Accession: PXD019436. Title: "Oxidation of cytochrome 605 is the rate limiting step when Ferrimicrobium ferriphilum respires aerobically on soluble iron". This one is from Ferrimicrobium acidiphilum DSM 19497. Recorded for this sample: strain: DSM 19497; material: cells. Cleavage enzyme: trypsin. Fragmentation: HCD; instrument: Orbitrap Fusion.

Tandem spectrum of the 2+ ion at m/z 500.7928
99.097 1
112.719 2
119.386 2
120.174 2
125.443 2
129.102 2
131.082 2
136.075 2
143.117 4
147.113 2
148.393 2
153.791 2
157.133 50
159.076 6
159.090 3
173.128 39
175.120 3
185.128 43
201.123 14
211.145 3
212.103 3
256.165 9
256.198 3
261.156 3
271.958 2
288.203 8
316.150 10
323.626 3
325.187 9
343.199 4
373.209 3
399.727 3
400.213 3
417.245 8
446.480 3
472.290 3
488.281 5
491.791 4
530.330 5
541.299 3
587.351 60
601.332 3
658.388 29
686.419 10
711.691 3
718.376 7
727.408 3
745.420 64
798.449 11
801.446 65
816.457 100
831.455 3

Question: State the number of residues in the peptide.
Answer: The peptide is 10 residues long.

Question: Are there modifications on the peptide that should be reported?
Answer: Negative.

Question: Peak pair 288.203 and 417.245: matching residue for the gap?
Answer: Here the gap is 129.042, a match for glutamate (E) with its residue mass of 129.043.

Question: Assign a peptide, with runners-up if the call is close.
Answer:
  ALASAGIEIR	0.99

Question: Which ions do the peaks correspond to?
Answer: 131.082: int AS-CO, 157.133: a2, 159.076: int AS, 175.120: y1, 185.128: b2, 256.165: b3, 288.203: y2, 325.187: b4-H2O, 343.199: b4, 399.727: y8-H2O(2+), 417.245: y3, 491.791: precursor-H2O(2+), 530.330: y4, 587.351: y5, 658.388: y6, 727.408: y7-H2O, 745.420: y7, 798.449: y8-H2O, 816.457: y8

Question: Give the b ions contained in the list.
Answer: b2, b3 and b4.

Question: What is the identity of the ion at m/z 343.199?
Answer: Peak m/z 343.199 -> b4: the first 4 residues (ALAS), charge 1+.